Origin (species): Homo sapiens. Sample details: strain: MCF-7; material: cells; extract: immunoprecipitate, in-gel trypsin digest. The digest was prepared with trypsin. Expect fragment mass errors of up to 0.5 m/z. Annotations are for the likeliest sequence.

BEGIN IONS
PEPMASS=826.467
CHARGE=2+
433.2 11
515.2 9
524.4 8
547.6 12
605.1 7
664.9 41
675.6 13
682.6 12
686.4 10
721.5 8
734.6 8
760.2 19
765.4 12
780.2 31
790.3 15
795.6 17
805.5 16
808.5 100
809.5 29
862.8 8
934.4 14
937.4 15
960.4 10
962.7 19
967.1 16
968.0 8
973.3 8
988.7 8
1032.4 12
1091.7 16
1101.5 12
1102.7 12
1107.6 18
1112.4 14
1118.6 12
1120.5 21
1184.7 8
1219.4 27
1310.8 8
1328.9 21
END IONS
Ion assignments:
433.2  y4
805.5  y8
934.4  y9 +E
524.4  y10++ +L
1118.6  y11 +A
1328.9  y13 +PL
664.9  y13++
721.5  y14++ +I
605.1  b6
1120.5  b11
1101.5  y11-NH3
1310.8  y13-H2O
988.7  b10-NH3
1102.7  b11-H2O
515.2  y5-NH3 or y10-H2O++
Peptide: [Delta:H(2)C(2)]-ALIPLALEGTDVGQTK
Estimated confidence: 0.85
PTMs: an acetaldehyde adduct on the N-terminus | Calculated mass: 1650.9192 Da | Share of listed intensity explained: 31% | Bonds covered: 8 of 15 | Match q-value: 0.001 | Protein match: Protein unc-45 homolog A (UNC45A, Q9H3U1) | Protein's organism: Homo sapiens | Neutral mass: 1650.919 Da